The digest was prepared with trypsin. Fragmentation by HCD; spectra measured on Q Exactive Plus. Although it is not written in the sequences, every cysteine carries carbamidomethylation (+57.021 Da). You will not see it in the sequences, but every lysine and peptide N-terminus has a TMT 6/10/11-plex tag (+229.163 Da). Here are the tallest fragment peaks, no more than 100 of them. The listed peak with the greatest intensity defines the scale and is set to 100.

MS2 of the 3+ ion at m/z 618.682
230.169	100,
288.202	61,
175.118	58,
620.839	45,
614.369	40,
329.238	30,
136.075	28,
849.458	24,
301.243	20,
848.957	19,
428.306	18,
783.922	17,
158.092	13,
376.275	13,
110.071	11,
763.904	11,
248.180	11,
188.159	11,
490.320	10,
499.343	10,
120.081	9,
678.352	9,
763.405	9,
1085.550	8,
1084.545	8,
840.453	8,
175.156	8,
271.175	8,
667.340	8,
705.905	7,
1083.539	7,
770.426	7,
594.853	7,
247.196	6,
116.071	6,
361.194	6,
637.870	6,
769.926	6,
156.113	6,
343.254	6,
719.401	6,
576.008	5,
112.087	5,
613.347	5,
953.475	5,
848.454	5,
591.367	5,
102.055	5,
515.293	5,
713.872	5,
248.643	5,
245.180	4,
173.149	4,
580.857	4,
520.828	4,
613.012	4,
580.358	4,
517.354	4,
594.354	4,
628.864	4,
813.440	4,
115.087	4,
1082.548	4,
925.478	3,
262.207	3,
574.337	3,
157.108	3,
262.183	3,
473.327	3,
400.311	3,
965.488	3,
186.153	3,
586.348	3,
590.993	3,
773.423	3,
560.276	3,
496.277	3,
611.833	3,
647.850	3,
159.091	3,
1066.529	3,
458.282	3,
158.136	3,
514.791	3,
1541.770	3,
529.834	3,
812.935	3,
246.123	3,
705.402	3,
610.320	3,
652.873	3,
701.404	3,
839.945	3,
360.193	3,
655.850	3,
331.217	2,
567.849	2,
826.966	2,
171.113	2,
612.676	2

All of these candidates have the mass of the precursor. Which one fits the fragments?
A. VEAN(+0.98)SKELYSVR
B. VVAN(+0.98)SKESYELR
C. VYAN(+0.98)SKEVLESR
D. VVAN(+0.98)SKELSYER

(B)
For the b and y ions, the match counts are 5 for A, 17 for B, 4 for C and 14 for D.

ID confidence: 99%
Ions assigned: 102.055 (imm E), 112.087 (imm R-NH3), 136.075 (imm Y), 157.108 (y1-H2O), 158.092 (y1-NH3), 171.113 (internal-VA), 175.118 (y1), 230.169 (whole tag), 271.175 (y2-NH3), 288.202 (y2), 301.243 (a1), 329.238 (b1), 400.311 (a2), 428.306 (b2), 499.343 (b3), 520.828 (b6-H2O 2+), 529.834 (b6 2+), 574.337 (internal-SKE), 594.354 (b7 2+), 611.833 (y8-H2O 2+), 612.676 (parent-H2O 3+), 613.012 (parent-NH3 3+), 613.347 (parent-NH3 3+ isotope), 614.369 (b4), 620.839 (y8 2+), 628.864 (b8-H2O 2+), 637.870 (b8 2+), 667.340 (y5), 678.352 (y9 2+), 701.404 (b5), 713.872 (y10 2+), 719.401 (b9 2+), 763.405 (y11 2+), 763.904 (y11 2+ isotope), 783.922 (b10 2+)